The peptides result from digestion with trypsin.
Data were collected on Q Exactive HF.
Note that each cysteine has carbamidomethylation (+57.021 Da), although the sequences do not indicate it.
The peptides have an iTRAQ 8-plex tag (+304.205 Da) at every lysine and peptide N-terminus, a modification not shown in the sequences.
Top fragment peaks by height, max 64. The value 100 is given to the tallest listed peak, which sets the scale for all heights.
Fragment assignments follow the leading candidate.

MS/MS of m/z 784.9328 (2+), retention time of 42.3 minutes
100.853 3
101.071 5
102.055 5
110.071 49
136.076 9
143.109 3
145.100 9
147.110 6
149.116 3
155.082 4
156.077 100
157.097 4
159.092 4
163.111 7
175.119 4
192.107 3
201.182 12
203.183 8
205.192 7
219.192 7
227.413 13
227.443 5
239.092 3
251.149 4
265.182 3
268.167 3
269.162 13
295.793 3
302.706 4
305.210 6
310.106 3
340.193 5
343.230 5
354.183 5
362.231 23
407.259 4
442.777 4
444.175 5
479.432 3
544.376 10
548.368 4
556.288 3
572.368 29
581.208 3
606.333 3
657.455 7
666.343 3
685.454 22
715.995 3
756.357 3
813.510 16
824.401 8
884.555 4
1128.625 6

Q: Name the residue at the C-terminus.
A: H, that is, histidine.

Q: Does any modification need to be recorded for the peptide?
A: Modifications to report: none.

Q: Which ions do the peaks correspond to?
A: 101.071 imm Q, 102.055 imm E, 110.071 imm H, 156.077 y1, 251.149 y2-H2O, 269.162 y2, 340.193 y3, 362.231 b1, 444.175 int. QAED, 544.376 a3, 572.368 b3, 657.455 a4, 685.454 b4, 756.357 y7, 813.510 b5, 884.555 b6, 1128.625 b8

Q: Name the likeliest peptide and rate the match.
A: GPLIQAEDTALH [confident]

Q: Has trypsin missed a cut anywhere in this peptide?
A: None.

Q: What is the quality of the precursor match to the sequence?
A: The calculated m/z comes out at 784.9329, for an error of -0.1 ppm.

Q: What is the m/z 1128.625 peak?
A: mz=1128.625; ion=b8; description=the first 8 residues (GPLIQAED), charge 1+